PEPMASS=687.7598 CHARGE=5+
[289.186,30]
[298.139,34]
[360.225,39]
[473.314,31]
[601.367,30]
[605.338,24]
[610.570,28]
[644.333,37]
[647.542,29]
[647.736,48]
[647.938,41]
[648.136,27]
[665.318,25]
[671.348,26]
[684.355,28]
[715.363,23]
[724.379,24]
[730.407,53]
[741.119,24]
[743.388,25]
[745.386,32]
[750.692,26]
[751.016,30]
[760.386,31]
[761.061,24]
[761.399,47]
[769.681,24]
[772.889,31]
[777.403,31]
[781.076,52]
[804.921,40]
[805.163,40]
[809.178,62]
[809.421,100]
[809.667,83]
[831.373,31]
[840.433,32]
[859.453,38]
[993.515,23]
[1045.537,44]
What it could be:
#1 TVKEEAEKPEREAKEQHQKLWEEQLAAAK picked at isotope +1, probability 90%
Mods: none | Molecular formula: C149H241N43O50 | Protein's organism: Homo sapiens | Residues whose order the peaks leave open: T1-V2, K3-E15, Q16-L20, A27-K29
Assignments: y3 at 289.186, y4 at 360.225, y5 at 473.314, y6 at 601.367, y7 at 730.407, y8 at 859.453, y9 at 1045.537, y14++ at 840.433, y27^5 at 647.542, b14-NH3++ at 804.921

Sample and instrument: The sample was obtained from Homo sapiens. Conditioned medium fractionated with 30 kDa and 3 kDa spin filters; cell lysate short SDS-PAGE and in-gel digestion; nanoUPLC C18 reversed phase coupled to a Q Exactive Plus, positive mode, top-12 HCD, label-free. Conditions of this sample: strain: primary adipose-derived stem cells; medium: StemPro E8 serum- and albumin-free medium; time: 24 h preconditioning; method: nanoUPLC C18 reversed phase, Q Exactive Plus, positive mode, label-free. Digestion enzyme: trypsin. Dissociation method: HCD.